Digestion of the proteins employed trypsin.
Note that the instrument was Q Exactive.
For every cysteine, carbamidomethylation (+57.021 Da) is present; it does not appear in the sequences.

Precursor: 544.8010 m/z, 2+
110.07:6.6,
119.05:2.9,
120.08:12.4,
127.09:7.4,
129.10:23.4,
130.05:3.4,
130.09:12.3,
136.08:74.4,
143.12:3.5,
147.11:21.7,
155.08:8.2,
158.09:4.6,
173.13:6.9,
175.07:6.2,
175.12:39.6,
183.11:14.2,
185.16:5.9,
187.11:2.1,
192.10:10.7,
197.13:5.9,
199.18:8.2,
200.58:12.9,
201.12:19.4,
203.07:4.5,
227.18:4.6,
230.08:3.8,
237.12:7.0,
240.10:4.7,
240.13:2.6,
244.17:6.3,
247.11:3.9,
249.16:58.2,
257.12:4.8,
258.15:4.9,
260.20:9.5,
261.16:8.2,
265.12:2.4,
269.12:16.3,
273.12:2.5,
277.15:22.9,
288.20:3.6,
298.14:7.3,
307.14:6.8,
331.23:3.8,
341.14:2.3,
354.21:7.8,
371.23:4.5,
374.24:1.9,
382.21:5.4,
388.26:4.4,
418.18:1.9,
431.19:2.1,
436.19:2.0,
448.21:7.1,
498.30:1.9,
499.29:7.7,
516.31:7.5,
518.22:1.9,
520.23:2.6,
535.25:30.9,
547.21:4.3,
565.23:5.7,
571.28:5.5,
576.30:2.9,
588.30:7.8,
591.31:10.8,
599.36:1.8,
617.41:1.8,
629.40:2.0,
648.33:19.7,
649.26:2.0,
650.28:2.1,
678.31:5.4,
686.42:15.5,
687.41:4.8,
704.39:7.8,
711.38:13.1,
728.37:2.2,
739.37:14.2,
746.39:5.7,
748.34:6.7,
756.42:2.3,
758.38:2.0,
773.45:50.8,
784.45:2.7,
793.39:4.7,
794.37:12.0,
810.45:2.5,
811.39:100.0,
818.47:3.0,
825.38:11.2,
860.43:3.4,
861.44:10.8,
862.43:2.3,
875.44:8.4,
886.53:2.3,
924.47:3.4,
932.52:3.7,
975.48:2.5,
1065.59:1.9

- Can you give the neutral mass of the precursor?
  The neutral mass is 1087.587 Da, from (m/z − 1.00728) × 2.

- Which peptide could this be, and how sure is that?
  {"DSISGIQQLK": "99%"}

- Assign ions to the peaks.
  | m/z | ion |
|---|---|
| 129.10 | y1-18 |
| 130.09 | y1-17 |
| 147.11 | y1 |
| 175.07 | a2 |
| 203.07 | b2 |
| 240.13 | int ISG-18 |
| 258.15 | int ISG |
| 260.20 | y2 |
| 298.14 | b3-18 |
| 371.23 | y3-17 |
| 388.26 | y3 |
| 498.30 | y4-18 |
| 499.29 | y4-17 |
| 516.31 | y4 |
| 629.40 | y5 |
| 686.42 | y6 |
| 756.42 | y7-17 |
| 773.45 | y7 |
| 811.39 | b8-18 |
| 886.53 | y8 |
| 924.47 | b9-18 |
Likely interfering peptide: YTFIEECK, charge 2, m/z 545.25; its peaks: b2 265.12, y2 307.14, y3 436.19, y4 565.23, y5 678.31, y6 825.38